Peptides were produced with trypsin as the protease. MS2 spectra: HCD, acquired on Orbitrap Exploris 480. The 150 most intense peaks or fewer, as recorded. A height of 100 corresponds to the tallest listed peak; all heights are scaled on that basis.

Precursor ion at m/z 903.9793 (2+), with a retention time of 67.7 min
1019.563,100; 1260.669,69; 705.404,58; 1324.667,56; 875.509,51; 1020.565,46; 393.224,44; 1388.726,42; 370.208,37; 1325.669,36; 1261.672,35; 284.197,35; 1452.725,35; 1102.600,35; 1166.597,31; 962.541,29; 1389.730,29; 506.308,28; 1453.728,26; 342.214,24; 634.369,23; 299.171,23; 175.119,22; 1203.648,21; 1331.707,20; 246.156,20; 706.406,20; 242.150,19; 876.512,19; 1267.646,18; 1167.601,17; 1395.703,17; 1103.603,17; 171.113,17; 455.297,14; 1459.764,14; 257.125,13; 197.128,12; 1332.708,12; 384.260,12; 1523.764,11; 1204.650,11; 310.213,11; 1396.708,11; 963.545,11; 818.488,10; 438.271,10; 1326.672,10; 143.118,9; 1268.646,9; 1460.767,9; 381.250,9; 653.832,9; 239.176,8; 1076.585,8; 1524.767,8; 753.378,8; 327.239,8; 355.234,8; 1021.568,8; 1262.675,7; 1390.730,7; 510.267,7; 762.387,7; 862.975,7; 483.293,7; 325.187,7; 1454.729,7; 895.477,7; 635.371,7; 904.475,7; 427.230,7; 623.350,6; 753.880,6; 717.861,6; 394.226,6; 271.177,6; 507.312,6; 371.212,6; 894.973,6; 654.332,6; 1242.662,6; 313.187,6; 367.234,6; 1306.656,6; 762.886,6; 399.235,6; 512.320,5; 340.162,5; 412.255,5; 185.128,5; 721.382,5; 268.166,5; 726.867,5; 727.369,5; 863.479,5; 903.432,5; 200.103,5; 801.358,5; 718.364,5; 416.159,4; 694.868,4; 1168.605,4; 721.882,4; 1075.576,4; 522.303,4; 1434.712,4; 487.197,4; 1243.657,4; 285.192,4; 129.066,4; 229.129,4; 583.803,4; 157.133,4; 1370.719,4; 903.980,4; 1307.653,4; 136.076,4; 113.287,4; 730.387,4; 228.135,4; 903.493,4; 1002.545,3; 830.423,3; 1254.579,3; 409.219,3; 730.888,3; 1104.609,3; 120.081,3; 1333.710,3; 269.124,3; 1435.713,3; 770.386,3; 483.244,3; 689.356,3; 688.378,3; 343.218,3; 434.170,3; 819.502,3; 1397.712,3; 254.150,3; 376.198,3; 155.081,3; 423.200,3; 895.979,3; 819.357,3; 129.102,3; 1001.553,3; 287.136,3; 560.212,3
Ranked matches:
* IGIAGAGTM[+15.9949]GSGIAQIFAR 99%
PTMs: oxidation on M9; Theoretical neutral mass: 1805.9458 Da; Error: -1.0 ppm; Matched intensity: 86%; Cleavages seen: 17 of 18; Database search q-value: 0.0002; Residues the ladder does not order: I1-G2
Peaks accounted for:
ion	m/z
imm F	120.08
int AG	129.07
a(2)	143.12
int IA-CO	157.13
b(2)	171.11
y(1)	175.12
int IA	185.13
int AQ	200.10
y(2)-NH3	229.13
int QI	242.15
y(2)	246.16
int AGAG	257.13
b(3)	284.20
int GAGT	287.14
int GIAG	299.17
int IAQ	313.19
a(4)	327.24
b(4)	355.23
int GIAQ	370.21
int GIAQ 13C	371.21
y(3)-NH3	376.20
a(5)	384.26
y(3)	393.22
y(3) 13C	394.23
b(5)	412.26
a(6)	455.30
b(6)	483.29
y(4)	506.31
y(4) 13C	507.31
b(7)-H2O	522.30
y(11)²⁺	583.80
b(8)-H2O	623.35
y(5)	634.37
y(5) 13C	635.37
y(13)-H2O²⁺	653.83
y(13)-H2O²⁺ 13C	654.33
y(6)-NH3	688.38
y(14)-H2O²⁺	689.36
y(15)-CH4SO²⁺	694.87
y(6)	705.40
y(6) 13C	706.41
y(15)-H2O²⁺	717.86
y(15)-H2O²⁺ 13C	718.36
y(15)²⁺	726.87
y(15)²⁺ 13C	727.37
y(16)-CH4SO²⁺	730.39
y(16)-CH4SO²⁺ 13C	730.89
y(16)-H2O²⁺	753.38
y(16)-H2O²⁺ 13C	753.88
y(16)²⁺	762.39
y(16)²⁺ 13C	762.89
b(9)-H2O	770.39
y(7)	818.49
y(8)	875.51
y(8) 13C	876.51
parent-H2O²⁺	894.97
parent-H2O²⁺ 13C	895.48
parent-H2O²⁺ 13C2	895.98
parent²⁺	903.98
parent²⁺ 13C	904.48
y(9)	962.54
y(9) 13C	963.55
y(10)-H2O	1001.55
y(10)-NH3	1002.55
y(10)	1019.56
y(10) 13C	1020.57
y(10) 13C2	1021.57
y(11)-CH4SO	1102.60
y(11)-CH4SO 13C	1103.60
y(11)-CH4SO 13C2	1104.61
y(11)	1166.60
y(11) 13C	1167.60
y(11) 13C2	1168.61
y(12)-CH4SO	1203.65
y(12)-CH4SO 13C	1204.65
y(13)-CH4SO	1260.67
y(13)-CH4SO 13C	1261.67
y(13)-CH4SO 13C2	1262.68
y(12)	1267.65
y(12) 13C	1268.65
y(13)-H2O	1306.66
y(13)-H2O 13C	1307.65
y(13)	1324.67
y(13) 13C	1325.67
y(13) 13C2	1326.67
y(14)-CH4SO	1331.71
y(14)-CH4SO 13C	1332.71
y(14)-CH4SO 13C2	1333.71
y(15)-CH4SO	1388.73
y(15)-CH4SO 13C	1389.73
y(15)-CH4SO 13C2	1390.73
y(14)	1395.70
y(14) 13C	1396.71
y(14) 13C2	1397.71
y(15)-H2O	1434.71
y(15)-H2O 13C	1435.71
y(15)	1452.73
y(15) 13C	1453.73
y(15) 13C2	1454.73
y(16)-CH4SO	1459.76
y(16)-CH4SO 13C	1460.77
y(16)	1523.76
y(16) 13C	1524.77